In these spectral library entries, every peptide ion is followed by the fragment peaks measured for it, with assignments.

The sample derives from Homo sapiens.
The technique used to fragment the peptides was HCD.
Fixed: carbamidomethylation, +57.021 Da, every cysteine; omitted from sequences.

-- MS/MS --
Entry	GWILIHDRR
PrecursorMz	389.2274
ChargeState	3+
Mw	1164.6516
Product m/z           I         Ion
    216.116         100          a2
    132.083          91
    244.111          76          b2
    175.121          59          y1
    331.224          58          y2
    284.013          52
    187.089          47
    199.183          35 IL-CO internal
    461.789          33        y7²⁺
    313.029          30
    405.245          28        y6²⁺
    149.025          28
    159.094          24      imm. W
    566.288          24      y4-NH3
    253.096          24 HD internal
    170.062          17
    679.372          17      y5-NH3
    592.358          16
    313.213          16      y2-H2O
    130.067          15
    110.073          15      imm. H
    366.181          15 IHD internal
    199.089          15
    227.178          13 IL internal
    314.198          13      y2-NH3
    479.266          13 LIHD internal
    348.703          12        y5²⁺
    429.225          11      y3-NH3
    283.648          11    y4-NH3²⁺
    171.094          10
    766.472           9
    636.369           8
    453.276           6    y7-NH3²⁺
    292.160           5        y4²⁺
    653.383           5
    357.195           5          b3
    169.078           5
    198.105           5
    583.321           5
    112.089           5  imm. R-NH3
    255.151           5
    523.282           5
    696.405           5          y5
    678.388           5      y5-H2O
    251.153           4 IH internal
    271.190           4
    792.457           4      y6-NH3
    272.176           4
    540.290           4
    157.052           4
    332.224           4
    565.300           3      y4-H2O
    446.255           3          y3
    256.007           3
    409.197           3 HDR internal
    364.240           3 LIH internal
    274.018           3
    296.186           3
    313.181           3
    635.370           3
    196.970           3
    749.445           3
    501.949           3
    285.792           2
Probability: 99%